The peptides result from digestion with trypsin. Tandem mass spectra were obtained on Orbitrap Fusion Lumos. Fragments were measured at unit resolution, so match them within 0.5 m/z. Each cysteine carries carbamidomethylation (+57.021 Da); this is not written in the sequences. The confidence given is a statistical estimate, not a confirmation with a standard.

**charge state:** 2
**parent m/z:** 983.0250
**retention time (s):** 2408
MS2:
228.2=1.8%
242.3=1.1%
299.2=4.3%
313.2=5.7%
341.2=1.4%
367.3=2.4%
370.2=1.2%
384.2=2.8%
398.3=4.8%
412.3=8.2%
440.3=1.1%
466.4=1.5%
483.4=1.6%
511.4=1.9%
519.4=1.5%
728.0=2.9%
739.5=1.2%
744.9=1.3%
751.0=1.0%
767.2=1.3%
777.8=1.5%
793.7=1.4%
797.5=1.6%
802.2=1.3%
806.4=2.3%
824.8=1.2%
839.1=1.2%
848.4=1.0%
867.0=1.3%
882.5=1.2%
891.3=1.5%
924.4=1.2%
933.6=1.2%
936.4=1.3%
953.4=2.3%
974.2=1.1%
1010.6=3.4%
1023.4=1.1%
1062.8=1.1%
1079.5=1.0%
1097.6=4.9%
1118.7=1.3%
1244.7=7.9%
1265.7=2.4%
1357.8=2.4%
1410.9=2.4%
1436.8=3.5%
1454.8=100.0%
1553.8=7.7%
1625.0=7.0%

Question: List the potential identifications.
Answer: VGAIAVPIFSGFGTEATATR (confidence 0.99)

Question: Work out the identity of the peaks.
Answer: 519.4 [y5], 806.4 [y8], 953.4 [y9], 1010.6 [y10], 1097.6 [y11], 1244.7 [y12], 1357.8 [y13], 1454.8 [y14], 728.0 [y14^2+], 1553.8 [y15], 1625.0 [y16], 228.2 [b3], 412.3 [b5], 511.4 [b6], 1436.8 [y14-H2O], 313.2 [a4], 384.2 [a5]

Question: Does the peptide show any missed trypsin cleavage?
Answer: None were missed.